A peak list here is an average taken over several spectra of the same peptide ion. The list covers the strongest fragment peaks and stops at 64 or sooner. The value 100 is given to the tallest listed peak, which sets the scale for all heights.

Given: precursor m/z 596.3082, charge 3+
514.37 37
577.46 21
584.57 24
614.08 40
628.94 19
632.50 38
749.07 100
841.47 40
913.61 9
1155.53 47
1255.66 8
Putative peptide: [iTRAQ4plex]-ADAFEYADQVLEK[iTRAQ4plex] (about even, 60%)
Fragment assignments:
514.37 37 b8++
577.46 21 unassigned
584.57 24 unassigned
614.08 40 unassigned
628.94 19 unassigned
632.50 38 y4
749.07 100 b12++
841.47 40 b6
913.61 9 unassigned
1155.53 47 b9
1255.66 8 unassigned

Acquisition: The sample originates from Arabidopsis thaliana. These are CID spectra. Fragments were measured at unit resolution, so match them within 0.5 m/z.